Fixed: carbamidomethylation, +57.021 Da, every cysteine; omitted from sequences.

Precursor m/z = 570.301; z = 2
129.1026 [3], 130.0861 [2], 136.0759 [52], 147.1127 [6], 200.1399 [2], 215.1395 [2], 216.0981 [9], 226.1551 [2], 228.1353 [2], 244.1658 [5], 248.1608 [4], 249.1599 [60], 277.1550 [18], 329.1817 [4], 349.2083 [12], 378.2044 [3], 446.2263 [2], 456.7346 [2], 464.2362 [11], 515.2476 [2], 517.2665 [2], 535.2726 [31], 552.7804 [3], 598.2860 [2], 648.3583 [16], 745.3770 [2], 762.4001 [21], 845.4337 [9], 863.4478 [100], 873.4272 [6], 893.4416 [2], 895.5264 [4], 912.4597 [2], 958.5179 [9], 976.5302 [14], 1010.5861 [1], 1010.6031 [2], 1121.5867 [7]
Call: YLTNIADTTK (99%)
Mods: none
Bond coverage: 9 of 9
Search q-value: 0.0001
Protein match: peptidyl-tRNA hydrolase (LOC113502996, A0A7E5WIN9)
Position in protein: 27-36
Protein's organism: Trichoplusia ni
Residues whose order the peaks leave open: none
What each peak is: y(1) +K (147.1127); y(2) +T (248.1608); y(3) +T (349.2083); y(4) +D (464.2362); y(5) +A (535.2726); y(6) +I (648.3583); y(7) +N (762.4001); y(8) +T (863.4478); y(9) +L (976.5302); b(2) +YL (277.1550); b(3) +T (378.2044); y(1)-H2O (129.1026); y(1)-NH3 (130.0861); y(4)-H2O (446.2263); y(5)-H2O (517.2665); y(7)-NH3 (745.3770); y(8)-H2O (845.4337); y(9)-H2O (958.5179); a(2) (249.1599); internal-NI-CO (200.1399); internal-LT (215.1395); internal-TN (216.0981); internal-NI (228.1353); internal-LTN (329.1817); Imm-Y (136.0759)

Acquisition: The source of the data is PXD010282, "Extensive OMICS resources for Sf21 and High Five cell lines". Organisms in this study: Spodoptera frugiperda and Trichoplusia ni. Recorded for this sample: strain: High Five; material: cells; extract: tryptic peptides, high pH reversed-phase prefractionated; method: MaxQuant Andromeda peak list, HCD FTMS. The peptides result from digestion with trypsin. Charge deconvolution was applied to those fragments whose charge was readable.